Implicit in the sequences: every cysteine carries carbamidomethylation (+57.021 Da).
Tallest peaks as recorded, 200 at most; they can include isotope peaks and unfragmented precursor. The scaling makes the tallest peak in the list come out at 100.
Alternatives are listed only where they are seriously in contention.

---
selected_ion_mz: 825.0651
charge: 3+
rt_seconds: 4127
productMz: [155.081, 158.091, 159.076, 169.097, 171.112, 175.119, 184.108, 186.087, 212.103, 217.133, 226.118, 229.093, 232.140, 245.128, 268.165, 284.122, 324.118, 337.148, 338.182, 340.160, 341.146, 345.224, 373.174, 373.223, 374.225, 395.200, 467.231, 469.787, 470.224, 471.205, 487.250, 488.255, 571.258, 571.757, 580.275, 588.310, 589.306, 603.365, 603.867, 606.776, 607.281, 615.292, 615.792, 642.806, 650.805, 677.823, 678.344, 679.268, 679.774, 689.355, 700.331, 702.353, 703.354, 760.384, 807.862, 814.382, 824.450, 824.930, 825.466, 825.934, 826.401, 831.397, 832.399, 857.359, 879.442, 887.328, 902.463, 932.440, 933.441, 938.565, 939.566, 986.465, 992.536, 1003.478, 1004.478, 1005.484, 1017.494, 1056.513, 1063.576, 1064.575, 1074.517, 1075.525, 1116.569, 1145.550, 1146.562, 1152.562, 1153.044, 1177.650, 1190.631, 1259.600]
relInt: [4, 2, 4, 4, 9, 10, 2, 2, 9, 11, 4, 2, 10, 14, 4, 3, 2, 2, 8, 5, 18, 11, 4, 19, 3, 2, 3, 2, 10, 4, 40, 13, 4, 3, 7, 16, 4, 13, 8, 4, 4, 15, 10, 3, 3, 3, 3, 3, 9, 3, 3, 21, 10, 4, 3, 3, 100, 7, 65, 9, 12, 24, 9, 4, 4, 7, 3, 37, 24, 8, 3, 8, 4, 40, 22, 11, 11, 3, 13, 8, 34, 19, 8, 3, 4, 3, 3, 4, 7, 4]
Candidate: VAPFKPQNMSNNAAATENGGEIGR
Est. probability: 0.99
PTMs: none
Theoretical neutral mass: 2472.1816 Da
Backbone bonds with an ion: 13 of 23
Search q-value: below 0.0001
Source protein: Cobyric acid synthase (cobQ, Q5LU17)
Taxon: Ruegeria pomeroyi
Observed mass: 2472.173 Da
Order not shown by the fragments: V1-A2, F4-N11, G19-E21
Fragment ions: 158.091 -> y1-NH3, 169.097 -> internal AP, 171.112 -> b2, 175.119 -> y1, 186.087 -> internal NA, 217.133 -> internal PF-CO, 226.118 -> internal PQ, 229.093 -> internal NN, 232.140 -> y2, 245.128 -> internal PF, 268.165 -> b3, 340.160 -> internal PQN, 345.224 -> y3, 373.174 -> internal AATE, 373.223 -> internal PFK, 374.225 -> internal PFK M+1, 471.205 -> internal PQNM, 588.310 -> y6, 702.353 -> y7, 703.354 -> y7 M+1, 831.397 -> y8, 832.399 -> y8 M+1, 932.440 -> y9, 933.441 -> y9 M+1, 1003.478 -> y10, 1004.478 -> y10 M+1, 1005.484 -> y10 M+2, 1056.513 -> y11-H2O, 1074.517 -> y11, 1075.525 -> y11 M+1, 1145.550 -> y12, 1146.562 -> y12 M+1, 1259.600 -> y13

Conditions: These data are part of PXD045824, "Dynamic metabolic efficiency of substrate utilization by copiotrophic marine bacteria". Species in the dataset: Alteromonas macleodii and Ruegeria pomeroyi DSS-3. Sample details: strain: DSS-3; material: cells; medium: acetate. Digested with trypsin. Tandem mass spectra were obtained on Orbitrap Fusion.